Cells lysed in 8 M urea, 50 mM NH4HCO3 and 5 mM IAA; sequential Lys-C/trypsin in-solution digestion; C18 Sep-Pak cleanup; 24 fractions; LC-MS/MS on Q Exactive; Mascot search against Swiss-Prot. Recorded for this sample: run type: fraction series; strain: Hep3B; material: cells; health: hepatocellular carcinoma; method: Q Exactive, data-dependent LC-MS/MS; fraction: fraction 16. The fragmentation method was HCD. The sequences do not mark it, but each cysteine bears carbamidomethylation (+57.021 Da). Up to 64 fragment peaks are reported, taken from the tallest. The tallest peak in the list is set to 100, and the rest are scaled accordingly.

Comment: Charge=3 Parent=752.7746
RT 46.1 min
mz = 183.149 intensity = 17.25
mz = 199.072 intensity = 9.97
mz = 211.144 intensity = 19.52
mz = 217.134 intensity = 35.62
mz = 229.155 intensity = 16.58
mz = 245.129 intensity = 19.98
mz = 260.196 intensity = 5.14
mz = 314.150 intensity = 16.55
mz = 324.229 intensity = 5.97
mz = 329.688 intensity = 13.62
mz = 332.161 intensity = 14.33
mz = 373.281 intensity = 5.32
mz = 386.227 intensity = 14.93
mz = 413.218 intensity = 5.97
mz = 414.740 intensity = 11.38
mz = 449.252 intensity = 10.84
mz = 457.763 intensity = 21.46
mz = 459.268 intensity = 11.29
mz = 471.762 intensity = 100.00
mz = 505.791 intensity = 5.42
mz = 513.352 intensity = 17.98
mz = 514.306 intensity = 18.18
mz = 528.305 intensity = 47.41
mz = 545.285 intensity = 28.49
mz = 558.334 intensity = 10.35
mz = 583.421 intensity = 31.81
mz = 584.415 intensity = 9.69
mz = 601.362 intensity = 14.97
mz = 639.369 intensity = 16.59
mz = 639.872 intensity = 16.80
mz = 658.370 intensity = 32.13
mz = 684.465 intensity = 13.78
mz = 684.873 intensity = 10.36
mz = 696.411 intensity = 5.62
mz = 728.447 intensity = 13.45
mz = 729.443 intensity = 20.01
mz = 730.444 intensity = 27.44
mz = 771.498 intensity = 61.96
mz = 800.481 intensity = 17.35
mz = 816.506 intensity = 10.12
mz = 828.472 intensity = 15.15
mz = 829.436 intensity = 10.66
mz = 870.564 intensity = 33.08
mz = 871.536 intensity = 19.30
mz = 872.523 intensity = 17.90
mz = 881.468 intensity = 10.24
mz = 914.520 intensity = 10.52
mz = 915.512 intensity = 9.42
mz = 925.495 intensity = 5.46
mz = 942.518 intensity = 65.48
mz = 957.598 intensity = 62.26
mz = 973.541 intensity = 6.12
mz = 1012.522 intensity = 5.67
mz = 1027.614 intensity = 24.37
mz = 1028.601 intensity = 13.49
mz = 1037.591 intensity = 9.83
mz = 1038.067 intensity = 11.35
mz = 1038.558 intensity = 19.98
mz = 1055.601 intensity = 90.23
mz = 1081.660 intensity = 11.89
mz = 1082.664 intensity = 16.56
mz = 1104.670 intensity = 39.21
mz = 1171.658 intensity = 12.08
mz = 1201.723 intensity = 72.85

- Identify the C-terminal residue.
  Lysine (K)

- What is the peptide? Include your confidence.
  PPNVHIIGNLPFSVSTPLIIK
Estimated confidence: 99%

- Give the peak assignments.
  b9²⁺ 471.76 | b10 1055.60 | y11 1201.72 | b9 942.52 | y9 957.60 | y7 771.50 | b10²⁺ 528.31 | y10 1104.67 | int PF-CO 217.13 | y8 870.56 | b6 658.37 | y5 583.42 | b5 545.29 | int PF 245.13 | int LP 211.14 | a8 800.48 | int LP-CO 183.15 | int PFS-H2O 314.15 | b8 828.47 | y11²⁺ 601.36 | b7²⁺ 386.23 | int PFS 332.16 | y6 684.47 | b6²⁺ 329.69 | b8²⁺ 414.74 | a9 914.52 | b13-H2O²⁺ 684.87 | b10-H2O 1037.59 | int PLI 324.23 | b9-NH3 925.50 | y3 373.28 | y2 260.20

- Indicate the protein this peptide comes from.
  Dimethyladenosine transferase 1, mitochondrial (TFB1M, Q8WVM0), residues 133 to 153.

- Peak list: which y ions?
  y2, y3, y5, y6, y7, y8, y9, y10 and y11.

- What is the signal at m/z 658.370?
  That's b6 at m/z 658.370, in other words the first 6 residues (PPNVHI), charge 1+.